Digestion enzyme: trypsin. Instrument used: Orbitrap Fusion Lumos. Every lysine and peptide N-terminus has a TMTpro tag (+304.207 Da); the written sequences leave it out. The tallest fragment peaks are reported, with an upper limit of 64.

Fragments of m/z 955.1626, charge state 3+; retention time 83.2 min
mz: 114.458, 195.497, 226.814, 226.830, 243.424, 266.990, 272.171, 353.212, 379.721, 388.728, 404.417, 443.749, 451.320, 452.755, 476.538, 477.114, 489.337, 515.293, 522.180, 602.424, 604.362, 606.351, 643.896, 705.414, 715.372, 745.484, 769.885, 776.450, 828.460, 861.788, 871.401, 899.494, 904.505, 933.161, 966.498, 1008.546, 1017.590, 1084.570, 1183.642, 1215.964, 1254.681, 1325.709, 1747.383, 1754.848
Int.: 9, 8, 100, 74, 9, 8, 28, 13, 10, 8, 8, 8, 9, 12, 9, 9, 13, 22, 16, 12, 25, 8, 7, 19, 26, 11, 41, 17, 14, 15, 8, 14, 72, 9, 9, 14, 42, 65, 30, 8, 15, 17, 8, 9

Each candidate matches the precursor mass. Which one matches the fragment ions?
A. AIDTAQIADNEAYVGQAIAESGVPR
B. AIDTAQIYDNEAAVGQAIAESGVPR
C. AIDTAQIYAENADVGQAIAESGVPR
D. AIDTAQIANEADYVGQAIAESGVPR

Answer: B

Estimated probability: 0.99
Peak annotations: 904.505 is b6, 1084.570 is y11, 1017.590 is b7, 1183.642 is y12, 272.171 is y2, 715.372 is y7, 604.362 is b3, 515.293 is y5, 705.414 is b4, 776.450 is b5, 1325.709 is y14, 522.180 is internal YDNE, 1254.681 is y13, 828.460 is y8, 899.494 is y9, 489.337 is b2